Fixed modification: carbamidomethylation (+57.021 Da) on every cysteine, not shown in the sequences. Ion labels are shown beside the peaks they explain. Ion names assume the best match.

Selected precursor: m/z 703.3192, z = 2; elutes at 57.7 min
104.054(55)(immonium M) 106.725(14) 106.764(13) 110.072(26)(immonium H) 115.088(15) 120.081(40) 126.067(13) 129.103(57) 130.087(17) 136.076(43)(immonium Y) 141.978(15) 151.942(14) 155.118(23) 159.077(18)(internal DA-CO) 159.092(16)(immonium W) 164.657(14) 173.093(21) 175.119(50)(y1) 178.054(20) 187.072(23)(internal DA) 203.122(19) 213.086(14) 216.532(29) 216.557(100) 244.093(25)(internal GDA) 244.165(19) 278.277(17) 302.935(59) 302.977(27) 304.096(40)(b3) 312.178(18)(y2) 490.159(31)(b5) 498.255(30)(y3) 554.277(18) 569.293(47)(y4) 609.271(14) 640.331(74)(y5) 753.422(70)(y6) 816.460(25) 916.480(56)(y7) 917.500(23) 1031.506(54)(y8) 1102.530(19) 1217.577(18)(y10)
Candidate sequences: {"MGDADYLAAWHR": "firm, 99%"}
Theoretical neutral mass: 1404.6245 Da
Precursor mass error: -0.4 ppm
Bonds covered: 10 of 11
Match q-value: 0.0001
Source protein: Protein deacetylase HDAC6 (HDAC6, Q9UBN7)
Position in protein: 710-721
Species: Homo sapiens

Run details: Organism of origin: Homo sapiens. Affinity purification–mass spectrometry to identify interaction partners of the histone acetyltransferase KAT6A. FLAG-HA-tagged wild-type KAT6A, a winged helix WH1 KQ-AA DNA-binding mutant and a FLAG-HA-GFP control were stably expressed in HEK293 cells and immunoprecipitated, in biological triplicates. Sample conditions: strain: HEK293; material: cells; extract: FLAG immunoprecipitation. The proteins underwent trypsin digestion. Instrument used: Q Exactive HF. Fragmentation used: HCD.